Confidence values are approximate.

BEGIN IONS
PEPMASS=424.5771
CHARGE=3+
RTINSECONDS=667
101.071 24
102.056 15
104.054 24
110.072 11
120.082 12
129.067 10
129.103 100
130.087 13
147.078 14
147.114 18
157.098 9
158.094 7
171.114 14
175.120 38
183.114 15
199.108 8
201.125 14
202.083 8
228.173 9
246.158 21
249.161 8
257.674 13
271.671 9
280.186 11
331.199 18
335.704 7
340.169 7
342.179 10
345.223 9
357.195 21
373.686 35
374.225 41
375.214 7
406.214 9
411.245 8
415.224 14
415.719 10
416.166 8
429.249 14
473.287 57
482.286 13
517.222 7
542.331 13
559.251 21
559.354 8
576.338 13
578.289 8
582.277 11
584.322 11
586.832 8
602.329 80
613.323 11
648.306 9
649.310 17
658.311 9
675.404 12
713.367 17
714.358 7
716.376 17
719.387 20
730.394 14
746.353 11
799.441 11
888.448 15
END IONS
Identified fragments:
y1 +R: 175.120
y2 +A: 246.158
y3 +Q: 374.225
y4 +V: 473.287
y5 +E: 602.329
y6 +Q: 730.394
y10^2: 586.832
b2 +VK: 228.173
b4 +SN: 429.249
b5 +L: 542.331
b5^2: 271.671
b6^2 +Q: 335.704
b7 +E: 799.441
y1-NH3: 158.094
y3-NH3: 357.195
y5-H2O: 584.322
y6-NH3: 713.367
b4-H2O: 411.245
imm(Q): 101.071
imm(E): 102.056
ID: VKSNLQEVQAR
Est. probability: 99%
Molecular formula: C53H94N18O18; Precursor mass error: +7.9 ppm; Matched intensity: 40%; Bonds covered: 9 of 10; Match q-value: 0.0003; Order taken from the database: S3-N4

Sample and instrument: Sample conditions: material: cells; genotype: wild type; treatment: electron donor: methanol; dose: 20 mM; medium: sulfate basal medium with cobalt and vitamin B12; time: mid-exponential phase. The protease used was trypsin. Measured on Orbitrap Exploris 480 (HCD).